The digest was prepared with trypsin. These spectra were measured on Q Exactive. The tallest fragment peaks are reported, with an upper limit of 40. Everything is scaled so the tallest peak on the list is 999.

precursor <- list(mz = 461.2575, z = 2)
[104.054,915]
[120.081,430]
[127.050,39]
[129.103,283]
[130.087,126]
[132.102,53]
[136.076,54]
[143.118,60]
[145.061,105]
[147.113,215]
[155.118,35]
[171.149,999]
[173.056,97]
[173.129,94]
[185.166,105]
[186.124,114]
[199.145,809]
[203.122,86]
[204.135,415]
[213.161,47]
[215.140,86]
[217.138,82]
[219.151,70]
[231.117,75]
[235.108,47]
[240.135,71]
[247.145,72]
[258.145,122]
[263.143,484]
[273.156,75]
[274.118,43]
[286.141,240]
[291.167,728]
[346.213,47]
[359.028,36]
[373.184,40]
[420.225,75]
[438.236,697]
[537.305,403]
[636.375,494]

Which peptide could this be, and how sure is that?
1. DGIVVFSGK - 99%

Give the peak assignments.
120.08 [F immonium], 129.10 [y1-18], 130.09 [y1-17], 145.06 [a2], 147.11 [y1], 171.15 [int(VV-28)], 173.06 [b2], 185.17 [int(IV-28)], 186.12 [y2-18], 199.15 [int(VV)], 204.14 [y2], 213.16 [int(IV)], 219.15 [int(VF-28)], 235.11 [int(FS)], 247.15 [int(VF)], 258.15 [a3], 273.16 [y3-18], 286.14 [b3], 291.17 [y3], 346.21 [int(VVF)], 420.23 [y4-18], 438.24 [y4], 537.31 [y5], 636.38 [y6]

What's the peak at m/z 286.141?
The ion observed at m/z 286.141 is b3. It represents the first 3 residues (DGI), charge 1+.

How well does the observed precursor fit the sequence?
The calculated m/z comes out at 461.2556, for an error of +4.0 ppm.